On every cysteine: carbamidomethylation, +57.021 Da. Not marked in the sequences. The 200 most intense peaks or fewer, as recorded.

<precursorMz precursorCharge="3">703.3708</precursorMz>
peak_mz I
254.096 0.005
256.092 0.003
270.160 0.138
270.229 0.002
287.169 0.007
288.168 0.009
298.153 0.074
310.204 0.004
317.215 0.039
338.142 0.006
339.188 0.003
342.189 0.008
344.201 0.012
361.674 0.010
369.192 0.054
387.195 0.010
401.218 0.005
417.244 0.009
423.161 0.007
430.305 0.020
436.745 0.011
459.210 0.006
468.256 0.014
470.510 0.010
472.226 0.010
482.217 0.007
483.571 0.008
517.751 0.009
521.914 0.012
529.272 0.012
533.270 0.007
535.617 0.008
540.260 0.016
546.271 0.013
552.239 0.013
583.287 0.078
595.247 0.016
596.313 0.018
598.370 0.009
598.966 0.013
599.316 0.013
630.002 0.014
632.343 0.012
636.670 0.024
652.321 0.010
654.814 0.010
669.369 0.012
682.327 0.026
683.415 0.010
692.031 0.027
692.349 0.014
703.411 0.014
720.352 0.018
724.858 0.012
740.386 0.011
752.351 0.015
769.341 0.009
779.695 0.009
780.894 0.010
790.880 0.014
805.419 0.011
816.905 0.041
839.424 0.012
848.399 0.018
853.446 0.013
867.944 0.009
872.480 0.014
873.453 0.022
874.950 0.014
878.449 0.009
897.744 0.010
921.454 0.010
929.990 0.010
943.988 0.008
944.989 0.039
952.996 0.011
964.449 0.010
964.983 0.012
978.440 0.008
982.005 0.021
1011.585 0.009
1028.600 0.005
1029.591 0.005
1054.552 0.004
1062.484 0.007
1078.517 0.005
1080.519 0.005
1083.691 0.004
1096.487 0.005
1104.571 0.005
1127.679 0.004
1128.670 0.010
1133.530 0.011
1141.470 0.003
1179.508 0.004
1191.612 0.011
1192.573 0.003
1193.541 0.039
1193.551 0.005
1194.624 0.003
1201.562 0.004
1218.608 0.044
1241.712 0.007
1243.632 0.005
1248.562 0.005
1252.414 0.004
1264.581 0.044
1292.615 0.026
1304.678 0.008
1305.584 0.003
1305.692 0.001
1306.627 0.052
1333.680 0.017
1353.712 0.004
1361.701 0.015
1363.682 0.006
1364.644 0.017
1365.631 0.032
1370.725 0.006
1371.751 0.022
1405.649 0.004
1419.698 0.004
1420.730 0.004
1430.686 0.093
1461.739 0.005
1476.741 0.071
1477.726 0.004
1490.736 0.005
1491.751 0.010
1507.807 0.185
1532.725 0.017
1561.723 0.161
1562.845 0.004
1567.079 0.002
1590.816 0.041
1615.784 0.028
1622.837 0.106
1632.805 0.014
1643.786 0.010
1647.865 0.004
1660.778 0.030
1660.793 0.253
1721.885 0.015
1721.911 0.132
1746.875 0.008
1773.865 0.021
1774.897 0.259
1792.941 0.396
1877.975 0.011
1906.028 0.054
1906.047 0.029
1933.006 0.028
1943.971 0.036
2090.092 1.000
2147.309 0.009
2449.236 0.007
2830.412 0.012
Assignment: W(+15.99)LAVDHENVRPDMVLLGK
Match probability: 90%
Runners-up: none found
Intensity explained: 47%
From protein: Ornithine aminotransferase, mitochondrial (Oat, P29758)
Position in protein: 275-292
Residues the ladder does not order: M13-V14, G17-K18
Annotation: y16 1792.941 | y16-H2O 1774.897 | b14-H2O 1660.793 | y13 1507.807 | b13-H2O 1561.723 | y15 1721.911 | y14 1622.837 | b12-H2O 1430.686 | b5-H2O 583.287 | b2-H2O 298.153 | b3-H2O 369.192 | y17 1906.028 | b10-H2O 1218.608 | y17-NH3++ 944.989 | y3 317.215 | b17-H2O 1943.971 | b15-H2O 1773.865 | y4 430.305 | b6-H2O 720.352 | b11 1333.680 | b4-H2O 468.256 | y8 872.480 | internal MVL 344.201 | b12++ 724.858 | internal PDMVLL 669.369 | b16++ 952.996 | y8++ 436.745 | b3 387.195 | y9-NH3 1011.585 | a2 288.168 | b16-H2O++ 943.988 | b8-H2O++ 482.217 | b9-H2O 1062.484 | y11 1241.712 | y12 1370.725 | y9 1028.600 | b9 1080.519 | p++ 1054.552 | y12-NH3 1353.712 | y10 1127.679

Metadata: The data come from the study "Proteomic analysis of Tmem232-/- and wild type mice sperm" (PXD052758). Organism of origin: Mus musculus. Conditions of this sample: material: sperm from caudal epididymis; time: 8 weeks old; multiplexed genotypes: Tmem232 knockout and wild type. The enzyme used for digestion was trypsin. Instrument for these spectra: timsTOF Pro. Charge deconvolution was applied to those fragments whose charge was readable.